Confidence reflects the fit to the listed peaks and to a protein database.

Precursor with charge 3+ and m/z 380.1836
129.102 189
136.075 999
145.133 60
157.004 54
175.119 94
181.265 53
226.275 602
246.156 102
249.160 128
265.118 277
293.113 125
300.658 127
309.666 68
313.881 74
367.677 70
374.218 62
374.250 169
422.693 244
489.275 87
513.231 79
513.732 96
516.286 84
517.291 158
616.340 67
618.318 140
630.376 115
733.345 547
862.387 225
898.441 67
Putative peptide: IYEDEDKAR, 99%
Formula: C48H75N13O19 | Error: -1.1 ppm | Matched intensity: 68% | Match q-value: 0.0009 | Source protein: Splicing factor 3a, subunit 3 (CHLRE_06g297750v5, A0A2K3DQQ7) | Protein positions: 61-69 | Observed mass: 1137.529 Da
Peak annotations:
ion	m/z
immonium Y	136.08
y1	175.12
y2	246.16
a2	249.16
int. YE-28	265.12
int. YE	293.11
y5-18(2+)	300.66
y5(2+)	309.67
y3	374.25
y7-18(2+)	422.69
y4	489.28
y8(2+)	513.23
y8(2+) 13C	513.73
y5	618.32
y6	733.35
y7	862.39

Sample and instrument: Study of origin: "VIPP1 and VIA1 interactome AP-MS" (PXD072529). Species in the dataset: Synechocystis sp. PCC 6803 and Chlamydomonas reinhardtii. Recorded for this sample: extract: co-immunoprecipitation eluate, in-gel trypsin digest. Protease: trypsin. Spectra were acquired by HCD fragmentation.